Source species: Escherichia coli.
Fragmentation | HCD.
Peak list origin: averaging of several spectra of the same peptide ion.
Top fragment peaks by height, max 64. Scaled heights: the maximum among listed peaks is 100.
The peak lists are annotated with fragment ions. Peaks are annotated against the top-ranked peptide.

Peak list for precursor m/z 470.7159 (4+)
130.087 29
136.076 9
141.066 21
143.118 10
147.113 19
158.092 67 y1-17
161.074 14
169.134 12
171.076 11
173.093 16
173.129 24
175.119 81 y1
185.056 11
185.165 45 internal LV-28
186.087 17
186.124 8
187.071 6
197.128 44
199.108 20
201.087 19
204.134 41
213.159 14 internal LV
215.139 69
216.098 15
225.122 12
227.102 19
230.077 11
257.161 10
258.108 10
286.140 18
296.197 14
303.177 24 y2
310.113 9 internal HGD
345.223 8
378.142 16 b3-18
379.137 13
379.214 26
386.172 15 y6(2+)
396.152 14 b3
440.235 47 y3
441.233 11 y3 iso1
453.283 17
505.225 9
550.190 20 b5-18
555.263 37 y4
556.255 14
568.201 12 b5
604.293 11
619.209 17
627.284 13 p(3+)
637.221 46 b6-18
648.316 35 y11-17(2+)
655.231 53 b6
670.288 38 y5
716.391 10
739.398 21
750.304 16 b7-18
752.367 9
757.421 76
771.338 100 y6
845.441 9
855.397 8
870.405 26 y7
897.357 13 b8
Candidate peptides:
- EEHGDSIELVTDDHQR [0.99]
Modifications: none; Formula: C76H118N24O32; Calculated monoisotopic mass: 1878.8344 Da; Share of listed intensity explained: 50%; Protein match: RNA polymerase sigma factor FliA (fliA, P0AEM6); Residues: 151-166; Species: Escherichia coli; Order not fixed by the main ion series: E1-H3, G4-D5, I7-E8